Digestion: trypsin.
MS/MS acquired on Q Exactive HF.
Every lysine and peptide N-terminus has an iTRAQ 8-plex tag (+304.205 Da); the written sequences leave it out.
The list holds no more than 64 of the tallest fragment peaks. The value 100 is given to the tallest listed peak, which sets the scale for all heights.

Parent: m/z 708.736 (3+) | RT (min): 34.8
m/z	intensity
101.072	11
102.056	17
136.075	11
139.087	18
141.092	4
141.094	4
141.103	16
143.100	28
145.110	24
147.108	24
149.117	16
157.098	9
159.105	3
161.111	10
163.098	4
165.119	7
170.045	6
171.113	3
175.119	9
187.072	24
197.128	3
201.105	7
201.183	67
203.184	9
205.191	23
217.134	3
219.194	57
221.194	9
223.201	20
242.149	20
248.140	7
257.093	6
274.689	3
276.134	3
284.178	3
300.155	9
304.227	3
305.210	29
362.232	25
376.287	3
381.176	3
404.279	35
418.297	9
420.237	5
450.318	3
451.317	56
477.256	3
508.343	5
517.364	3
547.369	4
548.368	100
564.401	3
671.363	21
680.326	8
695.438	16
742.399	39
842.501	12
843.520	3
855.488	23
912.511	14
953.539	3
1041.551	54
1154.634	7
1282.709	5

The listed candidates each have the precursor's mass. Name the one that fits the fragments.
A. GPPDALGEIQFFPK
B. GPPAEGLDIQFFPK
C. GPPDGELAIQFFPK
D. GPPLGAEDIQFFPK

Candidate A. Per candidate, the matched b and y ions number 13 for A, 9 for B, 10 for C and 9 for D.

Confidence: 0.99
Fragment matches:
- 548.368: y2
- 451.317: y1
- 1041.551: b8
- 742.399: b5
- 305.210: cleaved tag
- 362.232: b1
- 855.488: b6
- 671.363: b4
- 242.149: int(ALG)
- 102.056: immonium E
- 695.438: y3
- 912.511: b7
- 842.501: y4
- 101.072: immonium Q
- 300.155: int(DAL)
- 1154.634: b9
- 1282.709: b10
- 274.689: y2++
- 953.539: y5-NH3
- 381.176: int(PPDA)